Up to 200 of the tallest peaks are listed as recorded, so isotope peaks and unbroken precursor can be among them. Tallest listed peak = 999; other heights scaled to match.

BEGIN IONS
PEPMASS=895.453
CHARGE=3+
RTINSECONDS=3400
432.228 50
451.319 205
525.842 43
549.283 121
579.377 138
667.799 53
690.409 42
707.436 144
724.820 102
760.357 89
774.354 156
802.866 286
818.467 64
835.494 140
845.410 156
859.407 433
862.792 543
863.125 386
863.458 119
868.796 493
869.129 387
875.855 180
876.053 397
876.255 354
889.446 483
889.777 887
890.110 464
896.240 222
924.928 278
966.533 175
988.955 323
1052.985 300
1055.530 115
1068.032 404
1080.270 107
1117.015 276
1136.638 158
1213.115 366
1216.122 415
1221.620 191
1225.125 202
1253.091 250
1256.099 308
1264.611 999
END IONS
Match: (+304.21)-EDSARVY(+79.97)ENVGLMQQQK(+304.21) picked at isotope +1
Certainty: 99%
PTMs: a TMTpro tag on the N-terminus, phosphorylation on Y7 and a TMTpro tag on K17
Elemental formula: C99[13C]14H186N27[15N]4O39PS
Calculated monoisotopic mass: 2682.3334 Da
Intensity explained: 47%
Bonds covered: 11 of 16
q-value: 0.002
Neutral mass: 2683.337 Da (M+1 peak)
Order taken from the database: E1-D2, S3-R5, V6-E8
Peak labels: 889.777 -> precursor-NH3^3 iso1 | 889.446 -> precursor-NH3^3 | 890.110 -> precursor-NH3^3 iso2 | 859.407 -> b_12^2 | 1068.032 -> y_15^2 | 988.955 -> b_14^2 | 1052.985 -> b_15^2 | 802.866 -> b_11^2 | 924.928 -> b_13^2 | 1117.015 -> b_16^2 | 451.319 -> y_1 | 966.533 -> y_5 | 1136.638 -> y_7 | 774.354 -> b_10^2 | 707.436 -> y_3 | 835.494 -> y_4 | 579.377 -> y_2 | 549.283 -> b_2 | 724.820 -> b_9^2 | 818.467 -> y_4-NH3 | 667.799 -> b_8^2 | 432.228 -> b_5^2 | 690.409 -> y_3-NH3

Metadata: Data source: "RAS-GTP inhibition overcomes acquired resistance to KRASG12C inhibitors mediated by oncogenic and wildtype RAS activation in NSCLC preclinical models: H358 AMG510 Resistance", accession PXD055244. The biological material was derived from Homo sapiens. Recorded for this sample: strain: NCI-H358; material: cells; mixed: parental and AMG510-resistant cells, untreated or AMG510-treated, 3 replicates each. The digest was prepared with trypsin. Analysis was carried out on Q Exactive.